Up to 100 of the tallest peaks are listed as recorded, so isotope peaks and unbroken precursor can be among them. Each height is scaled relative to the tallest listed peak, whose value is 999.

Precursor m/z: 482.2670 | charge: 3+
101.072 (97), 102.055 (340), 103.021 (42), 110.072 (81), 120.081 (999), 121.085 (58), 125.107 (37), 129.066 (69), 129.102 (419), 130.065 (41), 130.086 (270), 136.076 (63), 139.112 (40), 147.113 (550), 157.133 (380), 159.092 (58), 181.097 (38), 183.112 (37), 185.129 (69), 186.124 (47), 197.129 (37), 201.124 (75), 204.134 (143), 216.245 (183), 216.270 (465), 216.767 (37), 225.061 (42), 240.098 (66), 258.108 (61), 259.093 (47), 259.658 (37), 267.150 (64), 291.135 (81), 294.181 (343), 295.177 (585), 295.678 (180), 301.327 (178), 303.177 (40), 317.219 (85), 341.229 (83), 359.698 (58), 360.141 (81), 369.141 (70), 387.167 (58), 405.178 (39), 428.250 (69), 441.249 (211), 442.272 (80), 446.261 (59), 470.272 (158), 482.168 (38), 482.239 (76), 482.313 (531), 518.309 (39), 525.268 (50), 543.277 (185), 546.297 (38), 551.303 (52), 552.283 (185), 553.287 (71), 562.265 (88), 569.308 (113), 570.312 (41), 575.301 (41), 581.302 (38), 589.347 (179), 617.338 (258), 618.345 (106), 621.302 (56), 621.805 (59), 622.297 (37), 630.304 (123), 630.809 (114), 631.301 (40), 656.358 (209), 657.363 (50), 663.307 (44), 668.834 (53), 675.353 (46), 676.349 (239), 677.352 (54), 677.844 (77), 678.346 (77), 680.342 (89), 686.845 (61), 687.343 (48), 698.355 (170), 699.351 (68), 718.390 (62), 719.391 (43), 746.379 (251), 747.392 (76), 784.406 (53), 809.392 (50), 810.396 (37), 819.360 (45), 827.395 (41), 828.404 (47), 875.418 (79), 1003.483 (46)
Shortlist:
1. KADIDLLTEEIGK (confidence 0.99)
Calculated monoisotopic mass: 1443.7821 Da
Explained intensity: 23%
Cleavages seen: 9 of 12
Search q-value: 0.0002
Source protein: Sorting nexin-7 (Snx7, Q9CY18)
Location: 306-318
Organism: Mus musculus
What each peak is: y1 +K (147.113) | y2 +G (204.134) | y3 +I (317.219) | y4 +E (446.261) | y5 +E (575.301) | y6 +T (676.349) | b4 (428.250) | b5 +D (543.277) | b6 +L (656.358) | y1-H2O (129.102) | y1-NH3 (130.086) | y2-H2O (186.124) | b2-NH3 (183.112) | b5-H2O (525.268) | immonium E (102.055) | b6 isotope (657.363) | y6 isotope (677.352)
Likely co-fragmented peptide: ALREFEEQFFK (3+, m/z 481.91): b2 (185.129) | y2 (294.181) | b3 (341.229) | y3 (441.249) | b4 (470.272) | y4 (569.308) | b5 (617.338) | y5 (698.355) | b6 (746.379) | y6 (827.395) | b8 (1003.483)

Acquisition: organism=Mus musculus. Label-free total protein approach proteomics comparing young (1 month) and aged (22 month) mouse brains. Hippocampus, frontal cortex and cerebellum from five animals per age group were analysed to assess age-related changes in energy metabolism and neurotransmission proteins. The digesting enzyme was trypsin. Instrument: Q Exactive HF (fragmentation by HCD).